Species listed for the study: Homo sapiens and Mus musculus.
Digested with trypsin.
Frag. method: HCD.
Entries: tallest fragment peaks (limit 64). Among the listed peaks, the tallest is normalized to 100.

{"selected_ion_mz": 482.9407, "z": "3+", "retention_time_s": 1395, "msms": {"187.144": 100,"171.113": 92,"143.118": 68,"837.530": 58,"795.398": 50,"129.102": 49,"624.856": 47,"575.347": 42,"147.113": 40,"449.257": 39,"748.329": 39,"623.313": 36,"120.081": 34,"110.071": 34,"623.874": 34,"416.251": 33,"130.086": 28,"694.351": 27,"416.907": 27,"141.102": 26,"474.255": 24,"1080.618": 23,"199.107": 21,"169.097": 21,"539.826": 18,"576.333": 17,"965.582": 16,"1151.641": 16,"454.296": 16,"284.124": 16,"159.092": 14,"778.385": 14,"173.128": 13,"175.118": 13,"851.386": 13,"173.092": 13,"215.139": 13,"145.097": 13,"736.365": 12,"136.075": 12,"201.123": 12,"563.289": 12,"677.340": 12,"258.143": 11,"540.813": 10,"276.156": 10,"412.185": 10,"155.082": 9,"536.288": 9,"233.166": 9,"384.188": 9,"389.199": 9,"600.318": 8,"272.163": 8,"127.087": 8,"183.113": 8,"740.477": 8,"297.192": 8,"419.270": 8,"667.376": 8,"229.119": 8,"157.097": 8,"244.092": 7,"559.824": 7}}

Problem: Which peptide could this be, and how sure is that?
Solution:
1. TPPAN[+0.9840]GAPPRVLQK (confidence 99%)

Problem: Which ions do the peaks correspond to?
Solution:
147.113 → y1
740.477 → y6
837.530 → y7
419.270 → y7^2+
965.582 → y9
1080.618 → y10
540.813 → y10^2+
1151.641 → y11
576.333 → y11^2+
624.856 → y12^2+
416.907 → y12^3+
449.257 → y13^3+
199.107 → b2
129.102 → y1-H2O
130.086 → y1-NH3
258.143 → y2-NH3
171.113 → a2
244.092 → int AN[+0.9840]G
284.124 → int PAN[+0.9840]
412.185 → int PAN[+0.9840]GA